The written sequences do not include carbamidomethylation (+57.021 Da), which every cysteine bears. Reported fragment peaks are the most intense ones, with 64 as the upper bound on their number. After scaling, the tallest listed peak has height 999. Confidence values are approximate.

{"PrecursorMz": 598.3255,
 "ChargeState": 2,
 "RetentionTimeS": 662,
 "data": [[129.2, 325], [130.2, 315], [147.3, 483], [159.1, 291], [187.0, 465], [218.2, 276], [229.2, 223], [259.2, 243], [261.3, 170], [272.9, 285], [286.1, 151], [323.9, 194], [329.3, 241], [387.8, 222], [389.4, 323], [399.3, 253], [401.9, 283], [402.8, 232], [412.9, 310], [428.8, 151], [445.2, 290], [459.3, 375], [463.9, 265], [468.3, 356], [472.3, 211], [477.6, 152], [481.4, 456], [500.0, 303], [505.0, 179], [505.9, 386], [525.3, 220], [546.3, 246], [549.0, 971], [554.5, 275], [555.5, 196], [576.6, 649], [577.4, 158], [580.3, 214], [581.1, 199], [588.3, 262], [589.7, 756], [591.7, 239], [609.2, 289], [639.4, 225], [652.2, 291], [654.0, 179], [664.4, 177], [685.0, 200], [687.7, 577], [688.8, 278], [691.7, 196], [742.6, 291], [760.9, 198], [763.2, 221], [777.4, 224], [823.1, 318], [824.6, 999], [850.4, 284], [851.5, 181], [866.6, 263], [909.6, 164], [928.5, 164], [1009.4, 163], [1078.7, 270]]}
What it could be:
  VSGQHVEIQAK - 0.99
Mods: none | From protein: Repulsive guidance molecule A (RGMA, Q96B86) | Position in protein: 265-275 | Neutral mass: 1194.636 Da | Order not fixed by the main ion series: G3-Q4
Peak annotations:
147.3: y1
218.2: y2
459.3: y4
588.3: y5
687.7: y6
824.6: y7
412.9: y7^2+
549.0: y10^2+
187.0: b2
850.4: b8
129.2: y1-18
329.3: y3-17
1078.7: y10-18
159.1: a2
589.7: precursor-18^2+
688.8: y6 iso1
851.5: b8 iso1

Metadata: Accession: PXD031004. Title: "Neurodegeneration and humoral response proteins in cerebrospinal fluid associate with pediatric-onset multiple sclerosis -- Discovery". This sample is of Homo sapiens origin. The sample: material: cerebrospinal fluid; time: first demyelinating attack. The proteins had been digested by trypsin. Instrument | Orbitrap Fusion. Fragment masses are of low resolution, good to about 0.5 m/z.